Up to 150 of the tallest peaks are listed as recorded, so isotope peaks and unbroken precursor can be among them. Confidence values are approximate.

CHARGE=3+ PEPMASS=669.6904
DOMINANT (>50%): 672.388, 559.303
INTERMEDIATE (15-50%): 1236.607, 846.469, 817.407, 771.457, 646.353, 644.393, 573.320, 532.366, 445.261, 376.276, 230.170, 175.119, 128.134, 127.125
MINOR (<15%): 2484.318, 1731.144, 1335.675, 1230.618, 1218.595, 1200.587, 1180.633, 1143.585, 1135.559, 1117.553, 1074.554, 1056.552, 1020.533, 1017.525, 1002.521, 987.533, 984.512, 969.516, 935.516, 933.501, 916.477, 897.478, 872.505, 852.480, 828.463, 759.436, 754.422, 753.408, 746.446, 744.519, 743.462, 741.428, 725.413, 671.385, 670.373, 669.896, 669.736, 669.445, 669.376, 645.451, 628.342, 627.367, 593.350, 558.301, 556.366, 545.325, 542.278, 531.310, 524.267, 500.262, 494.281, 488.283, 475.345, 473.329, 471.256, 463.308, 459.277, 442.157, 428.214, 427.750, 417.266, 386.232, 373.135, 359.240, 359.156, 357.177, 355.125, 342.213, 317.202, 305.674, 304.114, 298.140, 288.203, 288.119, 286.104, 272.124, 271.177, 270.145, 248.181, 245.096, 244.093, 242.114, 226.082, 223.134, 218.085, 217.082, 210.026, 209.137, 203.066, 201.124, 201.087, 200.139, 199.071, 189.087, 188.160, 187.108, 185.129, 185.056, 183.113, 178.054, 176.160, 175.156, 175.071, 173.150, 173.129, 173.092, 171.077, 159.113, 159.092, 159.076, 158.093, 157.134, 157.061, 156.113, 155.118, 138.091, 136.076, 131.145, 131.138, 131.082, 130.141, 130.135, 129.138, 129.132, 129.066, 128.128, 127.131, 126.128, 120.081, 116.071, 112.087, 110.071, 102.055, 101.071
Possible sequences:
* (+229.16)-SQNIVTDSSSLSAEAIR (0.99)
Modified residues: a TMT 6/10/11-plex tag on the N-terminus
Formula: C80[13C]4H144N23[15N]O32
Calculated mass: 2006.0483 Da
Error: +0.5 ppm
Matched intensity: 75%
Bond coverage: 15 of 16
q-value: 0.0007
Protein: Spectrin beta chain, non-erythrocytic 1 (SPTBN1, Q01082)
Location: 1548-1564
Identified fragments: {"175.12": "y1", "288.20": "y2", "359.24": "y3", "488.28": "y4", "646.35": "y6", "759.44": "y7", "846.47": "y8", "933.50": "y9", "1020.53": "y10", "1135.56": "y11", "1236.61": "y12", "1335.68": "y13", "317.20": "b1", "445.26": "b2", "559.30": "b3", "672.39": "b4", "771.46": "b5", "872.51": "b6", "987.53": "b7", "1074.55": "b8", "158.09": "y1-NH3", "271.18": "y2-NH3", "342.21": "y3-NH3", "471.26": "y4-NH3", "628.34": "y6-H2O", "741.43": "y7-H2O", "828.46": "y8-H2O", "916.48": "y9-NH3", "1002.52": "y10-H2O", "1117.55": "y11-H2O", "1218.60": "y12-H2O", "542.28": "b3-NH3", "969.52": "b7-H2O", "1056.55": "b8-H2O", "1143.59": "b9-H2O", "1230.62": "b10-H2O", "417.27": "a2", "531.31": "a3", "644.39": "a4", "743.46": "a5", "131.08": "int(SA-CO)", "157.06": "int(SS-H2O)", "157.13": "int(AI-CO)", "159.08": "int(SA)", "173.09": "int(AE-CO)", "173.13": "int(VT-CO)", "175.07": "int(SS)", "183.11": "int(VT-H2O)", "185.06": "int(DS-H2O)", "185.13": "int(AI)", "189.09": "int(TD-CO)", "199.07": "int(TD-H2O)", "201.09": "int(AE)", "201.12": "int(VT)", "203.07": "int(DS)", "217.08": "int(TD)", "272.12": "int(AEA)", "286.10": "int(TDS-H2O)", "288.12": "int(SAE)", "304.11": "int(TDS)", "359.16": "int(SAEA)", "101.07": "imm(Q)", "102.06": "imm(E)", "112.09": "imm(R-NH3)", "230.17": "cleaved tag", "126.13": "reporter", "127.13": "reporter", "127.13": "reporter", "128.13": "reporter", "128.13": "reporter", "129.13": "reporter", "129.14": "reporter", "130.14": "reporter", "130.14": "reporter", "131.14": "reporter", "131.15": "reporter", "218.09": "int(TD) isotope"}

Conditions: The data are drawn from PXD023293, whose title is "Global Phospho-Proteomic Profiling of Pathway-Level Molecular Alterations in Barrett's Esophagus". The sample derives from Homo sapiens. The sample: material: esophageal biopsy; multiplexed: Barrett's esophagus, paired adjacent normal and non-Barrett's control biopsies. Protein cleavage by trypsin. Mass spectrometer used: Q Exactive HF-X. Fragments with a clear isotope pattern were recalculated as singly charged ions.